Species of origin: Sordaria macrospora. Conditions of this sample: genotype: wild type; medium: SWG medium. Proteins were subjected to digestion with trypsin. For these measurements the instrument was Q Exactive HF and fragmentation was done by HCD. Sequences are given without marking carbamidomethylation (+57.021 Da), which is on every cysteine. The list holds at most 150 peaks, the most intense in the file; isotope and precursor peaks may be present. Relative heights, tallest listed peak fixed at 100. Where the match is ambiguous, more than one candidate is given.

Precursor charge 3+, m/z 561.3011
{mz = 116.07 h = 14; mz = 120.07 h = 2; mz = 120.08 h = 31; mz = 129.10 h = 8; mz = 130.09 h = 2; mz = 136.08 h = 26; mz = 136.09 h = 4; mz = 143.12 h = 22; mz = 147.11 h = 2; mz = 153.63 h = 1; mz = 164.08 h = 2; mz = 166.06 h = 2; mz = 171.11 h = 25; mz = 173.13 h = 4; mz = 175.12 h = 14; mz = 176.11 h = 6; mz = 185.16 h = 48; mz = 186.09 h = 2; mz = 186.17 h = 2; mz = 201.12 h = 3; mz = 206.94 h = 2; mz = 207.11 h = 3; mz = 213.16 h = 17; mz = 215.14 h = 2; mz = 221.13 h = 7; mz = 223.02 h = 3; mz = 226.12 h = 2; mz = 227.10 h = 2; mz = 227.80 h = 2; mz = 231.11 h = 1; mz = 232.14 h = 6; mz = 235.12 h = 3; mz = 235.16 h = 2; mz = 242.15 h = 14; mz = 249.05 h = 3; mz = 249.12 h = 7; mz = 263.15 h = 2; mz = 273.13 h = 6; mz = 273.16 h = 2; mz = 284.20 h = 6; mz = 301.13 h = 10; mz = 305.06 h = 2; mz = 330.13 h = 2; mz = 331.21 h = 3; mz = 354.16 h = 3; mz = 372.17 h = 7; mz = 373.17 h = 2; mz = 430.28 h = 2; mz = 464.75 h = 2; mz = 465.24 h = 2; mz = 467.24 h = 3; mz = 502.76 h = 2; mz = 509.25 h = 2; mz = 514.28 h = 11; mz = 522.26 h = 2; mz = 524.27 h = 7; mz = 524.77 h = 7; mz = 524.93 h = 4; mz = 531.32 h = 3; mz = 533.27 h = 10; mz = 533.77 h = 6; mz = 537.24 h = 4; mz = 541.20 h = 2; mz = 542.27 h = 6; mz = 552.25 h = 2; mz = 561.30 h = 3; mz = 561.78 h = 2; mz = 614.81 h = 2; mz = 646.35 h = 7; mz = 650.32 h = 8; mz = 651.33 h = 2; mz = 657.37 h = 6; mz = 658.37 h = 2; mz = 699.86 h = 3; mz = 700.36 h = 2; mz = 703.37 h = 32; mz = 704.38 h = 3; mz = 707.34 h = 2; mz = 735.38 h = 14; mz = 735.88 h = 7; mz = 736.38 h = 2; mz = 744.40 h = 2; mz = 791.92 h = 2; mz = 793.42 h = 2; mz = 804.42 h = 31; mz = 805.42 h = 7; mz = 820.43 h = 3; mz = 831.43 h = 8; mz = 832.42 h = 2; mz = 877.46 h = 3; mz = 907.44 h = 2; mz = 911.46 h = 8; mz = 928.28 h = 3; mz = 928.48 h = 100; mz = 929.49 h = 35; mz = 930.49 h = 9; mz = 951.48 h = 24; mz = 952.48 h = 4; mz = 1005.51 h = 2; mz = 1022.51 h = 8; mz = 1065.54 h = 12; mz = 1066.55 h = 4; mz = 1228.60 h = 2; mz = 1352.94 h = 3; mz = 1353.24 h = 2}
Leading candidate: VIAVAYHPSNNELVR
Match confidence: near certain
Other candidates: none found
Modified residues: none | Error: -7.9 ppm | Bonds covered: 10 of 14 | Source protein: 40S ribosomal protein S8 (SMACR_06264, A0A8S8ZEW7) | Protein positions: 78-92 | Species: Sordaria macrospora
Assigned peaks: y1 = 175.12 | y6 = 744.40 | y7 = 831.43 | y8 = 928.48 | y8^2 = 464.75 | y9 = 1065.54 | y9^2 = 533.27 | y10 = 1228.60 | y10^2 = 614.81 | y11^2 = 650.32 | y12^2 = 699.86 | y13^2 = 735.38 | y14^2 = 791.92 | b2 = 213.16 | b3 = 284.20 | y8-NH3 = 911.46 | y9-H2O^2 = 524.27 | a2 = 185.16 | p^3 = 561.30 | AV-CO internal = 143.12 | AV internal = 171.11 | HP internal = 235.12 | AVA internal = 242.15 | YH-CO internal = 273.13 | YH internal = 301.13 | AYH internal = 372.17 | Y immonium = 136.08 | a2+i = 186.17 | AYH internal+i = 373.17 | y9-H2O^2+i = 524.77 | y9^2+i = 533.77 | y12^2+i = 700.36 | y13^2+i = 735.88 | y13^2+2i = 736.38 | y8+i = 929.49 | y8+2i = 930.49 | y9+i = 1066.55